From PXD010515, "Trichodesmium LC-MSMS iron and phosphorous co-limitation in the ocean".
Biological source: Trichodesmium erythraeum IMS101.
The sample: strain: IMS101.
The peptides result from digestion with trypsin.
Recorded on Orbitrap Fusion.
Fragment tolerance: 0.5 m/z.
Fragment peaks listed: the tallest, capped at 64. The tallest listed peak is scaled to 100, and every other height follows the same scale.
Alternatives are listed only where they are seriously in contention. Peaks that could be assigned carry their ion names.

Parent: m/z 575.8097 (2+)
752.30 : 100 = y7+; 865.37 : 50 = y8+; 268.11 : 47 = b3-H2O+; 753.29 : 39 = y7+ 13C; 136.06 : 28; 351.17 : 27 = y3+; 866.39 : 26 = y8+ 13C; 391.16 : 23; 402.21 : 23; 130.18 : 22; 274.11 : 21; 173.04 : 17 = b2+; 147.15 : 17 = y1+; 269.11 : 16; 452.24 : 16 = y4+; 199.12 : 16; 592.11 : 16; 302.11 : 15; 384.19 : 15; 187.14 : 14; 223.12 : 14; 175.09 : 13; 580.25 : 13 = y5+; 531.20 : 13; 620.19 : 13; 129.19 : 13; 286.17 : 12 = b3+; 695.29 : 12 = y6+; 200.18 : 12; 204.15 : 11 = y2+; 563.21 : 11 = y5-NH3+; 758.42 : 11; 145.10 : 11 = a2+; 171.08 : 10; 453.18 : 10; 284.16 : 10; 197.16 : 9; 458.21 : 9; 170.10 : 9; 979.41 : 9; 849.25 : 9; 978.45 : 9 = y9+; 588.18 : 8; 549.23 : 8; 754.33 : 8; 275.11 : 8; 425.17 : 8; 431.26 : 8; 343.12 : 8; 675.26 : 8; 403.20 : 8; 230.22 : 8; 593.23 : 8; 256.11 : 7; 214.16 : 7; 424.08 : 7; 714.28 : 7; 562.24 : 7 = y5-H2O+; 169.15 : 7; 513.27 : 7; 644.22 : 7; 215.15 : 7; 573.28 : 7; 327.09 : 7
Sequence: ATIIGDQTFGK
Est. probability: 0.99
Other contenders: none close
Mods: none
Molecular formula: C51H83N13O17
Precursor mass error: +1.6 ppm
Share of listed intensity explained: 45%
Bond coverage: 9 of 10
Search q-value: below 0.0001
Protein: Carboxyl-terminal-processing protease (Tery_2406, Q112F0)
Protein positions: 335-345
Taxon: Trichodesmium erythraeum
Neutral mass: 1149.605 Da
Stretches of unproven order: A1-T2